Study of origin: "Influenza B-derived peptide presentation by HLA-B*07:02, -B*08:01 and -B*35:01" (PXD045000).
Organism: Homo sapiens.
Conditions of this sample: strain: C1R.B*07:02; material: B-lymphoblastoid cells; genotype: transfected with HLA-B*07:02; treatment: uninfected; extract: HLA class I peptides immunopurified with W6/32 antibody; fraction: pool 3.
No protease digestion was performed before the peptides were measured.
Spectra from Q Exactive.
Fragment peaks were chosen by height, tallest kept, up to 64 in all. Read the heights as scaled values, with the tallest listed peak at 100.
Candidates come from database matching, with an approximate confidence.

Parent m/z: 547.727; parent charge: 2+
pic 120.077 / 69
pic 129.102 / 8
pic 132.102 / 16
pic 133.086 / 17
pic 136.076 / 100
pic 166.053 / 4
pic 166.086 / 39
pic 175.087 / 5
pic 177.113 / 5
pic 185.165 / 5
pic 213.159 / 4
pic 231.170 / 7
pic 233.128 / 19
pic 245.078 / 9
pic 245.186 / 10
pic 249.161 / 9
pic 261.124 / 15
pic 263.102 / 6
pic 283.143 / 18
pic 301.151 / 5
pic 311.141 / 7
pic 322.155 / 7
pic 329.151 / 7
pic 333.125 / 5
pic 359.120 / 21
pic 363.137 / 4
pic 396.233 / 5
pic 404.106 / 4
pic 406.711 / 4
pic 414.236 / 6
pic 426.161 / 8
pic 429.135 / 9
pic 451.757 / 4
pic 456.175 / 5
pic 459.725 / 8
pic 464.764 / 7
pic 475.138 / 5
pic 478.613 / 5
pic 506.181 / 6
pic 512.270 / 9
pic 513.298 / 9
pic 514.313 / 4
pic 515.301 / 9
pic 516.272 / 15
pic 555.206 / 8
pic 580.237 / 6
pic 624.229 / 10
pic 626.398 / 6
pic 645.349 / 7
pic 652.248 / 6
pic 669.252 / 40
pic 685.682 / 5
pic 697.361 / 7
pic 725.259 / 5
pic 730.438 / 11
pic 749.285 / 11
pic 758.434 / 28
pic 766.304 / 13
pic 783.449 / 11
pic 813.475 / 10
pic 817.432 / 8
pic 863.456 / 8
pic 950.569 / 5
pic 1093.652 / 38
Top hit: YFDENPYF (confidence 99%)
Intensity explained: 35%
Bond coverage: 6 of 7
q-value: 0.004
Measured neutral mass: 1093.439 Da
Order taken from the database: Y1-F2
Explained peaks:
136.076  imm. Y
166.086  y1
283.143  a2
311.141  b2
329.151  y2
359.120  internal-DEN
426.161  b3
456.175  internal-DENP
555.206  b4
669.252  b5
749.285  b6-NH3
766.304  b6